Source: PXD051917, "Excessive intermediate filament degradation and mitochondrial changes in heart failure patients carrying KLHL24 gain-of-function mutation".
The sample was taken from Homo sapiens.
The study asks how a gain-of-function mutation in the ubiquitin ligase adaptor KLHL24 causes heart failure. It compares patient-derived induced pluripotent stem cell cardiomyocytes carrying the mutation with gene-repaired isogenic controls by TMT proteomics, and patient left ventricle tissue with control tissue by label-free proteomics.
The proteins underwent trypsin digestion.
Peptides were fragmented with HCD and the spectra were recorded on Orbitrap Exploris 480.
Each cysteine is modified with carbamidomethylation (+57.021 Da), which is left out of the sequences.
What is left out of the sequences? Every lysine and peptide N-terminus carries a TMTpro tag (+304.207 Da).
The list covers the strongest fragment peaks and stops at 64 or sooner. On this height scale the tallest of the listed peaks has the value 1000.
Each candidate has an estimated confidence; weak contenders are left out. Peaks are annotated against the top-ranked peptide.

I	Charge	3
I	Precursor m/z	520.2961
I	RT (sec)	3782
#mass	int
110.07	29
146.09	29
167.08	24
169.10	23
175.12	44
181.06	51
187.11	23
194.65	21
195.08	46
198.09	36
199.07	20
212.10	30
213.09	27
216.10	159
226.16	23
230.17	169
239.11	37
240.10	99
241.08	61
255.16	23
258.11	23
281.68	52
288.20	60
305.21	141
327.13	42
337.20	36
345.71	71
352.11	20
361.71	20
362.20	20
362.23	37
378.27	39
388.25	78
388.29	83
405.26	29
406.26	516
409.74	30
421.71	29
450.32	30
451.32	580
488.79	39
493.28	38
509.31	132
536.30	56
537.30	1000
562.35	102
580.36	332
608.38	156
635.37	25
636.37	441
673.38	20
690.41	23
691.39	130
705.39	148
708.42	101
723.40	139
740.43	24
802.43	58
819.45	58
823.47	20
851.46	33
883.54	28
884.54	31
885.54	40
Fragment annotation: 537.30 (b2), 451.32 (y1), 406.26 (b1), 636.37 (b3), 580.36 (y2), 216.10 (int(SQ)), 608.38 (a3), 705.39 (b4-H2O), 305.21 (cleaved tag), 723.40 (b4), 509.31 (a2), 691.39 (y3-NH3), 562.35 (y2-H2O), 708.42 (y3), 240.10 (int(QE-H2O)), 345.71 (y3-H2O++), 819.45 (y4-NH3), 281.68 (y2-H2O++), 378.27 (a1), 198.09 (int(SQ-H2O)), 851.46 (b5), 409.74 (y4-H2O++), 226.16 (y1++), 187.11 (int(VS)), 258.11 (int(QE)), 690.41 (y3-H2O), 169.10 (int(VS-H2O)), 823.47 (a5)
Best candidate: TMVSQQEK, probability 99%
Molecular formula: C54[13C]14H117N13[15N]4O21S
Calculated monoisotopic mass: 1557.8682 Da
Precursor error: -1.1 ppm
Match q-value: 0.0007
Source protein: ATP-binding cassette sub-family D member 3 (ABCD3, P28288)
Position in protein: 409-416
Taxon: Homo sapiens
Neutral mass: 1557.866 Da
Stretches of unproven order: none